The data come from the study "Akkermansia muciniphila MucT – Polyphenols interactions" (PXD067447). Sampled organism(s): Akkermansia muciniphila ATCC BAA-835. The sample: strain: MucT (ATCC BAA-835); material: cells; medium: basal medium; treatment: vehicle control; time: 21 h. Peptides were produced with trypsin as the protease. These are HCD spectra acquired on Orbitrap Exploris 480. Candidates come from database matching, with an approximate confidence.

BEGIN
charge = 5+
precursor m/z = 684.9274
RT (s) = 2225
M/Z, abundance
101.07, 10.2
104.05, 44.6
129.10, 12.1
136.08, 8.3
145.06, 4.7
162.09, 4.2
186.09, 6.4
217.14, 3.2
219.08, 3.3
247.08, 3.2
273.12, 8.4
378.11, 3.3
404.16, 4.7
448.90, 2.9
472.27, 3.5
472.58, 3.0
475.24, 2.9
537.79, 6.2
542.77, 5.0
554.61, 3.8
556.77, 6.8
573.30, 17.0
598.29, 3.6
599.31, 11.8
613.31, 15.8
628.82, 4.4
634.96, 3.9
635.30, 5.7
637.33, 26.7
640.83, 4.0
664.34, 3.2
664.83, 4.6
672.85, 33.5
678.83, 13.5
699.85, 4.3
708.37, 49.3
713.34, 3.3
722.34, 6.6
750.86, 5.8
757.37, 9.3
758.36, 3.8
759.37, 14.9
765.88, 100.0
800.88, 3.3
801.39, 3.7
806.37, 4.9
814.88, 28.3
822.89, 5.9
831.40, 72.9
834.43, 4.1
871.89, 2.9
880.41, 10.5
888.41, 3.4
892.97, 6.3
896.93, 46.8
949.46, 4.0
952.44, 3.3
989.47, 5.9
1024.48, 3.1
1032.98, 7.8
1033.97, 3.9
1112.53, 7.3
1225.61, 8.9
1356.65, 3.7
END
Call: KYGKELDDYLMSGQMMDAAQAMHALYRQR (high)
PTMs: none | Molecular formula: C146H230N42O45S4 | Intensity explained: 88% | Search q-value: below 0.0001 | Taxon: Akkermansia muciniphila | Precursor neutral mass: 3419.601 Da | Residues whose order the peaks leave open: K1-D7, H23-R29
Peaks accounted for:
765.88  y13^2
831.40  y14^2
708.37  y12^2
896.93  y15^2
104.05  imm(M)
672.85  y11^2
814.88  b14^2
637.33  y10^2
573.30  y9^2
613.31  b10^2
678.83  b11^2
880.41  b15^2
101.07  imm(Q)
757.37  y13-NH3^2
1225.61  b10
273.12  internal SGQ
136.08  imm(Y)
1032.98  y18^2
1112.53  b9
556.77  b9^2
722.34  b12^2
186.09  internal GQ
537.79  y8^2
989.47  y17^2
822.89  y14-NH3^2
750.86  b13^2
806.37  b14-NH3^2
404.16  internal MSGQ
145.06  internal SG
664.83  y11-NH3^2 M+1
628.82  y10-NH3^2
699.85  y12-NH3^2
834.43  b7
949.46  b8
554.61  y14^3
1356.65  b11
598.29  y15^3
472.27  y7^2
888.41  y15-NH3^2
219.08  internal MS
952.44  y16-NH3^2
378.11  internal MMD
713.34  b12-H2O^2
664.34  y11-NH3^2
247.08  internal MD
472.58  y12^3
475.24  b8^2
448.90  y11^3
871.89  b15-NH3^2